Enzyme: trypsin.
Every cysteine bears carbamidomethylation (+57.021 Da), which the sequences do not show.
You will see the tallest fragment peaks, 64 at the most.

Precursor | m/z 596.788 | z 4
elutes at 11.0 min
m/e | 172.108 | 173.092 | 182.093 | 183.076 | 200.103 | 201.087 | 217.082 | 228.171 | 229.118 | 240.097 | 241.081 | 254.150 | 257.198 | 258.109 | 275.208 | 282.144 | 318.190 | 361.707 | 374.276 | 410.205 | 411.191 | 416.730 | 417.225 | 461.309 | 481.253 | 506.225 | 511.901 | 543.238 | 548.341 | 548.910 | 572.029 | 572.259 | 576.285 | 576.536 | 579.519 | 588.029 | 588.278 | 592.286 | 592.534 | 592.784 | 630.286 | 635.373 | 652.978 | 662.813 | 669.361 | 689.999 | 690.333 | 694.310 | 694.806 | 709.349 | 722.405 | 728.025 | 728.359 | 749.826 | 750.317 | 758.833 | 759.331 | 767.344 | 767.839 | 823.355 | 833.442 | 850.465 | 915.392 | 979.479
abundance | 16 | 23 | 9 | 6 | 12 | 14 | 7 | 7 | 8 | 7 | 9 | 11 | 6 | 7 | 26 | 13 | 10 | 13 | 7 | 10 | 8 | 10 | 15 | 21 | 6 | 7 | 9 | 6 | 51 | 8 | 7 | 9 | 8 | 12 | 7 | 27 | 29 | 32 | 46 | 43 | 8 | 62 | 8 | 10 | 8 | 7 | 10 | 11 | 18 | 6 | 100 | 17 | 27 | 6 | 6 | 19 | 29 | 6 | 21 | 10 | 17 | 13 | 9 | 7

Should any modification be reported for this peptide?
Yes. The peptide carries the following: oxidation on M5.

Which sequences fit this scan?
QAVEM[+15.9949]KNDKSEEEQSSSSVKK (99%)

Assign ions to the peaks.
a2 172.108, b2-H2O 182.093, b2-NH3 183.076, b2 200.103, internal SE 217.082, internal VK 228.171, internal VE 229.118, internal EQ-H2O 240.097, y2-H2O 257.198, internal EQ 258.109, y2 275.208, b3-NH3 282.144, y6^2 318.190, y7^2 361.707, y3 374.276, b4-H2O 410.205, b4-NH3 411.191, y8-H2O^2 416.730, y8-NH3^2 417.225, y4 461.309, y9-H2O^2 481.253, y5 548.341, prec-H2O^4 592.286, prec-NH3^4 592.534, prec-NH3^4 13C 592.784, b11-NH3^2 630.286, y6 635.373, y17^3 652.978, y12^2 662.813, b12-H2O^2 694.310, b12-NH3^2 694.806, y7 722.405, b13-H2O^2 758.833, b13-NH3^2 759.331, b13^2 767.839, b14-NH3^2 823.355, y8-NH3 833.442, y8 850.465, b8-NH3 915.392